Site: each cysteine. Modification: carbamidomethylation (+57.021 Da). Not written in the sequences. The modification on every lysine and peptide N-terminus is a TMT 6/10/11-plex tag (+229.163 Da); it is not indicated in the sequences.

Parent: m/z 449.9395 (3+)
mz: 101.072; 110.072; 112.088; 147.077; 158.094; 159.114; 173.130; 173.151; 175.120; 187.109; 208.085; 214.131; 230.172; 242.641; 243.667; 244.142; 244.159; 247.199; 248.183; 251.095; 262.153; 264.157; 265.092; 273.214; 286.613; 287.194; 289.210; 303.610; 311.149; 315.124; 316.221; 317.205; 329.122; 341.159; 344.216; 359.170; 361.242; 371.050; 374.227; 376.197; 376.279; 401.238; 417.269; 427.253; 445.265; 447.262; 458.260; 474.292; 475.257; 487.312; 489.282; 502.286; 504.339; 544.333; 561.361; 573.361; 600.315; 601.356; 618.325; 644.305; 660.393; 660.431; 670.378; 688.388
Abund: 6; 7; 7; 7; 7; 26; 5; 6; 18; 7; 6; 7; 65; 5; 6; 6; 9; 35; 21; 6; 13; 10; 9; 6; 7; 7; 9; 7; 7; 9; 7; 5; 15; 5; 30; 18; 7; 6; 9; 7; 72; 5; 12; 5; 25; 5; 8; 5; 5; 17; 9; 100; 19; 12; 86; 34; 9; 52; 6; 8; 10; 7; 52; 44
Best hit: NTGVSVGQK
Estimated probability: 0.99
Modified residues: only the fixed ones
Bond coverage: 8 of 8
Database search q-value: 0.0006
Measured neutral mass: 1346.797 Da
Stretches of unproven order: none
Fragment ions: [(101.072, "Q immonium"), (159.114, "internal VS-CO"), (187.109, "internal VS"), (230.172, "tag ion"), (244.159, "y2-NH3²⁺"), (316.221, "a1"), (344.216, "b1"), (376.279, "y1"), (417.269, "a2"), (427.253, "b2-H2O"), (445.265, "b2"), (474.292, "a3"), (487.312, "y2-NH3"), (502.286, "b3"), (504.339, "y2"), (544.333, "y3-NH3"), (561.361, "y3"), (573.361, "a4"), (601.356, "b4"), (660.393, "a5"), (660.431, "y4"), (670.378, "b5-H2O"), (688.388, "b5")]

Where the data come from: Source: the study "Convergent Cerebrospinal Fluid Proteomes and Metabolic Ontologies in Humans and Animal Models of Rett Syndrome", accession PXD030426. The study's record names Homo sapiens and Rattus norvegicus. Digest: trypsin. Instrument and fragmentation method: Orbitrap Fusion Lumos, HCD.